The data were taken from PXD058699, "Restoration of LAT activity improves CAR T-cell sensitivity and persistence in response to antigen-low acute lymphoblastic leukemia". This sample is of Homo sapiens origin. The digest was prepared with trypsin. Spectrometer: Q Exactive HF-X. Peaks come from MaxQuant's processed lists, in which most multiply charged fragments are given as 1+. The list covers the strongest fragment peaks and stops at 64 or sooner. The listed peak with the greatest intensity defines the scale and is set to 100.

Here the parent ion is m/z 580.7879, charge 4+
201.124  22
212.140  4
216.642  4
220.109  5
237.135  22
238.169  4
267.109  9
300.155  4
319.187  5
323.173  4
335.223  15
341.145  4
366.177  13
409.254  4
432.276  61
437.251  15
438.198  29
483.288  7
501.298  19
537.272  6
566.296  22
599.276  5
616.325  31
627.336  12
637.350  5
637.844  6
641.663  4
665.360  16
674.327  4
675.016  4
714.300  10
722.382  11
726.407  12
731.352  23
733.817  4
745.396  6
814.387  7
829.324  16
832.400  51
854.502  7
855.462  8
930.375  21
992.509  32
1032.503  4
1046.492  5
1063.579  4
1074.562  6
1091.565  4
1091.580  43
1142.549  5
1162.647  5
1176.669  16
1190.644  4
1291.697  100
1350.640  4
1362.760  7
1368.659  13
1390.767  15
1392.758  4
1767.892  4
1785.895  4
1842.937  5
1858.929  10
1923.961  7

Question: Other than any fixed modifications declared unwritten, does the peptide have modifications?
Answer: Yes, modified as follows: a SILAC label on K8, phosphorylation on S17 and a SILAC label on K21.

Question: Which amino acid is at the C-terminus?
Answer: K, lysine.

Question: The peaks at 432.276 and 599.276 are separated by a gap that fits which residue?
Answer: The two peaks differ by 167.000; this matches serine (S) with phosphorylation, residue mass 166.998.

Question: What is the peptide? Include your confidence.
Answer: SLVHEVGK(+4.03)PPQDVTDDS(+79.97)PPSK(+4.03)
Confidence: 99%

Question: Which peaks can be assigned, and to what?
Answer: b2 (201.124), y4++ (216.642), internal VH (237.135), y2 (238.169), internal HE (267.109), internal PPQ (323.173), y3 (335.223), internal PQD (341.145), y7-H3PO4++ (366.177), a4 (409.254), y4 (432.276), b4 (437.251), internal PPQD (438.198), y5-H3PO4 (501.298), b5 (566.296), y5 (599.276), y6-H3PO4 (616.325), b12-H2O++ (637.350), b12-NH3++ (637.844), b6 (665.360), y18+++ (674.327), y6 (714.300), b7 (722.382), y7-H3PO4 (731.352), y13++ (733.817), y7 (829.324), y8-H3PO4 (832.400), b8 (854.502), y8 (930.375), y10-H3PO4 (1046.492), b11 (1176.669), b12 (1291.697), a13 (1362.760), y13-H3PO4 (1368.659), b13 (1390.767), y17-H3PO4 (1785.895)